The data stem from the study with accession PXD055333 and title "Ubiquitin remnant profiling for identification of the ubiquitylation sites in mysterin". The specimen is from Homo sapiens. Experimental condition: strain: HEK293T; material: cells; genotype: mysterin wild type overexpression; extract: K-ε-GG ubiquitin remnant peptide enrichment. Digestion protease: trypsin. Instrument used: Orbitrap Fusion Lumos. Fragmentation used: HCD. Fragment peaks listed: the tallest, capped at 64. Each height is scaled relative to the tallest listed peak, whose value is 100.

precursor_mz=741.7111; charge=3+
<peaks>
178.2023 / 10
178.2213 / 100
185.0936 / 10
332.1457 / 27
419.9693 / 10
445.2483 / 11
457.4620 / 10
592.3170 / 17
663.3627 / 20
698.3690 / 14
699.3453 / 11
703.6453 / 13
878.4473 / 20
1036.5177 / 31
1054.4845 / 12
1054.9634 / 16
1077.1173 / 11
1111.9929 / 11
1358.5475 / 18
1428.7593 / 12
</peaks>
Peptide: YNPEQTK[+114.0429]VLSASQAFAAQR (90%)
Precursor mass error: +1.6 ppm | Backbone bonds with an ion: 5 of 18 | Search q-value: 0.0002 | Protein match: 1-acyl-sn-glycerol-3-phosphate acyltransferase epsilon (AGPAT5, Q9NUQ2) | Protein's organism: Homo sapiens | Precursor neutral mass: 2222.111 Da | Order not shown by the fragments: Y1-L9, S10-A11, S12-Q13, A16-R19
Peak assignments: 445.2483 y4 | 592.3170 y5 +F | 663.3627 y6 +A | 878.4473 y8 +SQ | 1036.5177 y10 +SA